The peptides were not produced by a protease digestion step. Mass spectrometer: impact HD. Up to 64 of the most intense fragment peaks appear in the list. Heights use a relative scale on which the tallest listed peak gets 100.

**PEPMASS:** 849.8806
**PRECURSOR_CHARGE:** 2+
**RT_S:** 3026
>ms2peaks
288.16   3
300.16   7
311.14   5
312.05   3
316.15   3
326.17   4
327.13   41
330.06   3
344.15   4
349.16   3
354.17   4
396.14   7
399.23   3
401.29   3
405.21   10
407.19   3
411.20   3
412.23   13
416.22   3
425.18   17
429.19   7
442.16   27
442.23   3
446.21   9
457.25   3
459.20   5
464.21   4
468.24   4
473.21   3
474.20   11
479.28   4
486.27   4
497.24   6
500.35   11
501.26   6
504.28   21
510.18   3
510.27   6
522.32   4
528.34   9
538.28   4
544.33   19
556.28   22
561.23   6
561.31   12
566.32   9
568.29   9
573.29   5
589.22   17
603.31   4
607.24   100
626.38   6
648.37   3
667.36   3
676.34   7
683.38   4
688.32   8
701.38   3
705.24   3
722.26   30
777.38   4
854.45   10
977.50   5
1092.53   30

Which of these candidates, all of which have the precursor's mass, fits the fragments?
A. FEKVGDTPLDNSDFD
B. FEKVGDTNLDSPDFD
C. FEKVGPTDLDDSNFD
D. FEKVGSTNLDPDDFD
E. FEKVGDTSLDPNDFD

Candidate E: FEKVGDTSLDPNDFD. The b and y ions that match come to 6 for A, 7 for B, 3 for C, 4 for D and 11 for E.

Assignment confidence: firm
Ions assigned: y5 at 607.24 | int. DPN at 327.13 | y6 at 722.26 | b10 at 1092.53 | int. DPND at 442.16 | b4 at 504.28 | y5-H2O at 589.22 | b5 at 561.31 | b3 at 405.21 | b6 at 676.34 | y3 at 396.14 | b9 at 977.50 | b4-H2O at 486.27 | int. LDP at 326.17 | b7 at 777.38 | int. SLD at 316.15 | y6-NH3 at 705.24 | y4 at 510.18